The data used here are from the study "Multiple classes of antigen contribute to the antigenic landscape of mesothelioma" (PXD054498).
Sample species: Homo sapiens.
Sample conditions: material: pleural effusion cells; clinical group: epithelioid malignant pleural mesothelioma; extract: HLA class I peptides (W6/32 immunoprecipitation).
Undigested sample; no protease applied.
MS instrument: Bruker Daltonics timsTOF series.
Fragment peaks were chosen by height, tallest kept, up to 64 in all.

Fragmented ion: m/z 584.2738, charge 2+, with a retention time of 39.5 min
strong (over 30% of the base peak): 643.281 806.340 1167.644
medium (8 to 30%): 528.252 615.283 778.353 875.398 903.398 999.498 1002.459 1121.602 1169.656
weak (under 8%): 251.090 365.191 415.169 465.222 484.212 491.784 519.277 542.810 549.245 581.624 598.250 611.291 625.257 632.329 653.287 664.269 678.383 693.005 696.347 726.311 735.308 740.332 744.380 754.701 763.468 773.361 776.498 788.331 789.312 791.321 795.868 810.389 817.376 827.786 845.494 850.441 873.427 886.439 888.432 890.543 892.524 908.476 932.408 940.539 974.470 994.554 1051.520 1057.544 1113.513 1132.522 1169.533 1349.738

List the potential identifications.
DYLNHYPVF
Estimated probability: 95%

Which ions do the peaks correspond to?
365.191 int. LNH, 415.169 int. NHY, 528.252 int. YLNH, 615.283 a5+, 625.257 b5-H2O+, 643.281 b5+, 778.353 a6+, 788.331 b6-H2O+, 789.312 b6-NH3+, 806.340 b6+, 875.398 a7+, 903.398 b7+, 974.470 a8+, 1002.459 b8+

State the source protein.
Semaphorin-6B (SEMA6B, Q9H3T3), residues 40 to 48.

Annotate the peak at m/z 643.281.
The ion b5+ gives the peak at m/z 643.281; it corresponds to the first 5 residues (DYLNH), charge 1+.

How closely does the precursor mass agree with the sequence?
The m/z calculates to 584.2771, so the error is -5.7 ppm.